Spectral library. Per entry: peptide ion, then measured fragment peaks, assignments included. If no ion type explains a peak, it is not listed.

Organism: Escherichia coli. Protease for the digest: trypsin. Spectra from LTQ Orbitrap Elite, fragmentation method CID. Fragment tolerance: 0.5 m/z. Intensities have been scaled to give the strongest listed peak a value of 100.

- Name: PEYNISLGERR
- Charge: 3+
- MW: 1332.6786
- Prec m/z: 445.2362
ProductMz  Relative intensity %  label
166.0  13  y_2++
175.0  30  y_1+
199.0  94  a_2+
227.0  89  b_2+
259.2  12  y_4++
331.2  28  y_2+
390.1  10  b_3+
472.8  17  y_8++
500.3  10  y_4-NH3+
517.3  7  y_4+
554.4  100  y_9++
618.8  42  y_10++
630.3  10  y_5+
1003.5  5  b_9+
1004.5  3  b_9+ iso1
Conf.: almost certain, 99%

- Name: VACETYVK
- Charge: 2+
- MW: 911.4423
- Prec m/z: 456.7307
ProductMz  Relative intensity %  label
142.9  20  a_2+
147.1  12  y_1+
170.9  50  b_2+
274.2  5  b_3+
391.1  3  y_3-H2O+
403.0  2  b_4+
409.1  4  y_3+
447.5  12  parent-H2O++
510.2  6  y_4+
511.1  2  y_4+ iso1
667.2  4  b_6+
742.3  100  y_6+
743.2  22  y_6+ iso1
813.2  20  y_7+
814.2  6  y_7+ iso1
Conf.: almost certain, 99%

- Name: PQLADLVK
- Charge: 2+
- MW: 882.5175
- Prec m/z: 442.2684
ProductMz  Relative intensity %  label
147.2  9  y_1+
226.0  81  b_2+
246.2  12  y_2+
339.2  25  b_3+
359.2  27  y_3+
360.1  6  y_3+ iso1
474.2  8  y_4+
525.4  19  b_5+
545.2  13  y_5+
638.3  13  b_6+
658.4  100  y_6+
659.4  41  y_6+ iso1
786.5  11  y_7+
Conf.: almost certain, 99%

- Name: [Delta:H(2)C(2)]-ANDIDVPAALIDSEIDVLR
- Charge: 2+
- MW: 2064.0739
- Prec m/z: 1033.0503
ProductMz  Relative intensity %  label
327.1  7  b_3+
412.1  9  a_4+
422.0  3  b_4-H2O+
440.1  7  b_4+
502.1  9  y_4+
503.2  3  y_4+ iso1
538.1  7  b_5-NH3+
555.2  66  b_5+
556.3  15  b_5+ iso1
626.3  13  a_6+
636.3  4  b_6-H2O+
654.2  45  b_6+
831.5  7  y_7+
832.4  3  y_7+ iso1
893.4  4  b_9+
946.4  14  y_8+
1006.5  8  b_10+
1007.5  3  b_10+ iso1
1059.5  10  y_9+
1060.4  8  y_9+ iso1
1172.7  8  y_10+
1173.7  6  y_10+ iso1
1314.7  4  y_12+
1321.6  3  b_13+
1411.7  100  y_13+
1412.7  71  y_13+ iso1
1625.9  6  y_15+
Conf.: highly likely, 90%